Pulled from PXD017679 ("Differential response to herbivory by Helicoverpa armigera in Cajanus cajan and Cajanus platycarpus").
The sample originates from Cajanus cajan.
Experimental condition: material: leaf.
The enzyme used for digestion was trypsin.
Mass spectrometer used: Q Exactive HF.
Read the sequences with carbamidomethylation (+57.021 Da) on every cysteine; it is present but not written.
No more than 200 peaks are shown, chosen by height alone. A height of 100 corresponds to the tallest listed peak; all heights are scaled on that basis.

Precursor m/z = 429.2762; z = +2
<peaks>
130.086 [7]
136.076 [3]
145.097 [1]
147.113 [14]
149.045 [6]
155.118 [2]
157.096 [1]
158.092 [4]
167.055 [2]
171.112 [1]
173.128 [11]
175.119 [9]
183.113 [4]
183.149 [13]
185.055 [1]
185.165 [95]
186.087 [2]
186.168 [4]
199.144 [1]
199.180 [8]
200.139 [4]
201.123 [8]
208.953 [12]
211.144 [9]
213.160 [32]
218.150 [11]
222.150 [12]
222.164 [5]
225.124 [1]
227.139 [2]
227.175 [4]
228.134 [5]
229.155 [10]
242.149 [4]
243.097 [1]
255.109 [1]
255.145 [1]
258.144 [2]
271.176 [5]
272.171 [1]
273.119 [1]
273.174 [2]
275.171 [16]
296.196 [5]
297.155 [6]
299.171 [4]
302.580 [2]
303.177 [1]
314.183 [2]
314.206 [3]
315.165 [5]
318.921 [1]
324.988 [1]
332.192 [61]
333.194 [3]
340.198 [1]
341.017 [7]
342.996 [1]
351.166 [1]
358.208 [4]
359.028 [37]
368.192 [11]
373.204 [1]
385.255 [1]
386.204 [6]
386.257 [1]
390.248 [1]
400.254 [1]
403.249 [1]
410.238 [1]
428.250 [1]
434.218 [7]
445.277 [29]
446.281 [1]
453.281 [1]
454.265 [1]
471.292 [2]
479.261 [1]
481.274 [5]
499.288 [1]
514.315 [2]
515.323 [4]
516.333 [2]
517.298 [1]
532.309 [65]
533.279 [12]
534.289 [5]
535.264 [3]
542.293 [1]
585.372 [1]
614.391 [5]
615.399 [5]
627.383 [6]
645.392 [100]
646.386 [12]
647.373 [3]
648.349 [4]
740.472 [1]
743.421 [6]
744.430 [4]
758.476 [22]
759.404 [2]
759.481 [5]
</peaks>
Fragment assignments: y1 147.113, y2 218.150, y3 275.171, y4 332.192, y5 445.277, y6 532.309, y7 645.392, y8 758.476, b2 213.160, y1-NH3 130.086, y2-H2O 200.139, y2-NH3 201.123, y3-NH3 258.144, y4-H2O 314.183, y4-NH3 315.165, y7-H2O 627.383, y8-H2O 740.472, a2 185.165, IG internal 171.112, GGA internal 186.087, LL-CO internal 199.180, LL internal 227.175, IGG internal 228.134, LLS-H2O internal 296.196, IGGA internal 299.171, LLS internal 314.206, a2 iso1 186.168, y4 iso1 333.194, y5 iso1 446.281, y8 iso1 759.481
Ranking:
  VLLSIGGAK	0.99
Molecular formula: C39H72N10O11
Precursor error: -0.4 ppm
Species: Cajanus cajan